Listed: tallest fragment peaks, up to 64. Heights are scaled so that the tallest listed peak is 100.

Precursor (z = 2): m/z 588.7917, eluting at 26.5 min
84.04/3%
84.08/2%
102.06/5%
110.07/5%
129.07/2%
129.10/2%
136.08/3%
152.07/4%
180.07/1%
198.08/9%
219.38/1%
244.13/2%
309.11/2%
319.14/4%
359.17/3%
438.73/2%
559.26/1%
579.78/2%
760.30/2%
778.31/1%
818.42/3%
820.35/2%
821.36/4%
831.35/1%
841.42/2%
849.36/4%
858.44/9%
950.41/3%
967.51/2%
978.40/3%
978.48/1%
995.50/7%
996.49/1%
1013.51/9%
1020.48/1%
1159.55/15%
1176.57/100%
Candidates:
- RSDELTRHY [0.99]
Mods: none | Elemental formula: C49H77N17O17 | Calculated mass: 1175.5683 Da | Cleavages seen: 4 of 8 | Observed mass: 1175.569 Da
Identified fragments:
imm(E)	102.06
imm(H)	110.07
imm(Y)	136.08
y2	319.14
b3	359.17
y4-NH3	559.26
precursor-H2O 2+	579.78
y6	818.42
b7-NH3	841.42
b7	858.44
a8	967.51
b8-NH3	978.48
b8	995.50
y8	1020.48
precursor	1176.57

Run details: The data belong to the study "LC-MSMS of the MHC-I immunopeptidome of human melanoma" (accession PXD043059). The sample was prepared from Homo sapiens. Sample conditions: extract: MHC class I immunoprecipitated peptides. No enzymatic digestion preceded the measurement of these peptides. Note that the instrument was orbitrap.